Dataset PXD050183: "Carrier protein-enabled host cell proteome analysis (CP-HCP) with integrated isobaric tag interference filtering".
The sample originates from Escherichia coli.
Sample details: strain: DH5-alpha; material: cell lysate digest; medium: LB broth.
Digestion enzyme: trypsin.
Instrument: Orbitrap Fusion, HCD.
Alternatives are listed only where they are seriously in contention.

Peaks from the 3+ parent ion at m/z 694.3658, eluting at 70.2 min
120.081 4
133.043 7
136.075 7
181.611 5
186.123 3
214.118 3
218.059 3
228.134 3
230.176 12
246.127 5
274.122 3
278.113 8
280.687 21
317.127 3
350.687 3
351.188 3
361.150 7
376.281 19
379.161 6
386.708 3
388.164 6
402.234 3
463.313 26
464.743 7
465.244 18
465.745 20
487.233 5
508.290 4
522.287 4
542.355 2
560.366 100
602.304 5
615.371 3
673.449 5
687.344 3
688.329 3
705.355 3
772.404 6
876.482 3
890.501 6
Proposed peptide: YNTLGGVC(cam)LNVGC(cam)IPSK(tmt) (99%)
Chemical formula: C87[13C]4H150N23[15N]O27S2
Calculated monoisotopic mass: 2080.0648 Da
Share of listed intensity explained: 70%
Backbone bonds with an ion: 8 of 16
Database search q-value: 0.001
Neutral mass: 2080.076 Da
Ions assigned: 560.366 [y3]; 463.313 [y2]; 280.687 [y3^2]; 376.281 [y1]; 278.113 [b2]; 361.150 [b3-H2O]; 136.075 [Y immonium]; 133.043 [C(cam) immonium]; 388.164 [internal-C(cam)LN]; 890.501 [y6]; 379.161 [b3]; 246.127 [internal-C(cam)L-CO]; 673.449 [y4]; 274.122 [internal-C(cam)L]; 218.059 [internal-GC(cam)]; 214.118 [internal-NV]; 687.344 [b7-H2O]; 317.127 [internal-GVC(cam)]; 688.329 [b7-NH3]; 228.134 [internal-LN]; 186.123 [internal-NV-CO]; 705.355 [b7]; 542.355 [y3-H2O]